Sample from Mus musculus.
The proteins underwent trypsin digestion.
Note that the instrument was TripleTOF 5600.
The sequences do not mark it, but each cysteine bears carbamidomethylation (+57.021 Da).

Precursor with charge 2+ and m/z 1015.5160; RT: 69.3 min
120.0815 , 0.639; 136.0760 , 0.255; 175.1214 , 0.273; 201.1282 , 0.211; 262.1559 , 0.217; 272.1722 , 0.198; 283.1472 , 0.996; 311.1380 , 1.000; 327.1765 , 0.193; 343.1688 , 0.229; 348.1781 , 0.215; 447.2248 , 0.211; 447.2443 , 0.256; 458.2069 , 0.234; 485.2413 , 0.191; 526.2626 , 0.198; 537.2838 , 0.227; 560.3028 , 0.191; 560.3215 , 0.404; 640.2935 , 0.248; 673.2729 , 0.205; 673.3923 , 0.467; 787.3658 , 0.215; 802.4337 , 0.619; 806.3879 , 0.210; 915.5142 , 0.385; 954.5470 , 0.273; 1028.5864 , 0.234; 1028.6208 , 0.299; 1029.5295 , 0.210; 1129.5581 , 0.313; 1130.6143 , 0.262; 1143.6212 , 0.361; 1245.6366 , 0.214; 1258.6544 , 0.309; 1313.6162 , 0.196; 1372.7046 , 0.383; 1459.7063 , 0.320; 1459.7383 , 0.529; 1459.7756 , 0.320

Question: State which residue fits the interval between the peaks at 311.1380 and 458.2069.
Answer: Measured gap 147.0689 versus residue mass 147.0684: a match to phenylalanine (F).

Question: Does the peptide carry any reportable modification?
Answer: The answer is no.

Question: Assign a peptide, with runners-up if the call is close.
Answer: {"FYFLSNDDLLEILGQSR": 0.99}

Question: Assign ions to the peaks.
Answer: 120.0815 (F immonium); 136.0760 (Y immonium); 175.1214 (y1); 262.1559 (y2); 283.1472 (a2); 311.1380 (b2); 447.2248 (y4); 458.2069 (b3); 560.3215 (y5); 673.3923 (y6); 802.4337 (y7); 915.5142 (y8); 1028.6208 (y9); 1143.6212 (y10); 1258.6544 (y11); 1372.7046 (y12); 1459.7383 (y13)

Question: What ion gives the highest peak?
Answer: m/z 311.1380 represents b2, namely the first 2 residues (FY), charge 1+.